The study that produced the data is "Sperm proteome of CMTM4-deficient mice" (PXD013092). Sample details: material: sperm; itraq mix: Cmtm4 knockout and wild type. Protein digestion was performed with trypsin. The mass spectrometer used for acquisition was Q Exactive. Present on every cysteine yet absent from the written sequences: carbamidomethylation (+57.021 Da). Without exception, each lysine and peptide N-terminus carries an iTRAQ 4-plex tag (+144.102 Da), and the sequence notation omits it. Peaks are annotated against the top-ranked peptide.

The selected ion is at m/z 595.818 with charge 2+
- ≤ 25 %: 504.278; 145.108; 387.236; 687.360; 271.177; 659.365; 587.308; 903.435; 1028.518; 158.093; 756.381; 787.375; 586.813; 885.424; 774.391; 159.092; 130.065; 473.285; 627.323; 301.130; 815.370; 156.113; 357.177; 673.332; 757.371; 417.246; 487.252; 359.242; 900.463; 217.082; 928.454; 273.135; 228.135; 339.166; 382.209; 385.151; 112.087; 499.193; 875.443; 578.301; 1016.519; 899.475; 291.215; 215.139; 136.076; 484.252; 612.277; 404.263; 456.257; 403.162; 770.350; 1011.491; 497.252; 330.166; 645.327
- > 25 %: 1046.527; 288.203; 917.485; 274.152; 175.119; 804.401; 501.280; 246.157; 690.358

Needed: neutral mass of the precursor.
1189.621 Da, from (m/z − 1.00728) × 2.

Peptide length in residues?
8 residues in total.

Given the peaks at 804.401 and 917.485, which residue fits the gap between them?
Between the peaks lies a gap of 113.084, matching leucine or isoleucine (L/I), for which the residue mass is 113.084.

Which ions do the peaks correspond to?
- y2, 288.20
- y7, 917.49
- b1, 274.15
- y1, 175.12
- y6, 804.40
- b3, 501.28
- a1, 246.16
- y5, 690.36
- y4, 504.28
- cleaved tag, 145.11
- b2, 387.24
- b4, 687.36
- y2-NH3, 271.18
- a4, 659.37
- parent-NH3 2+, 587.31
- b6, 903.44
- y1-NH3, 158.09
- b5-H2O, 756.38
- y6-NH3, 787.38
- parent-H2O 2+, 586.81
- b6-H2O, 885.42
- b5, 774.39
- immonium W, 159.09
- a3, 473.29
- int NW, 301.13
- y5-NH3, 673.33
- b5-NH3, 757.37
- y3, 417.25
- y4-NH3, 487.25
- a2, 359.24
- y7-NH3, 900.46
- int SE, 217.08
- int NW-CO, 273.14
- int LN, 228.14
- int WSE-H2O, 385.15
- immonium R-NH3, 112.09
- a6, 875.44
- b7, 1016.52
- y7-H2O, 899.48
- b3-NH3, 484.25
- int WSE, 403.16
- int SEL, 330.17

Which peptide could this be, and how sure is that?
ELNWSELR
Confidence: 99%

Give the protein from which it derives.
Glycerol-3-phosphate dehydrogenase, mitochondrial (Gpd2, Q64521), residues 580 to 587.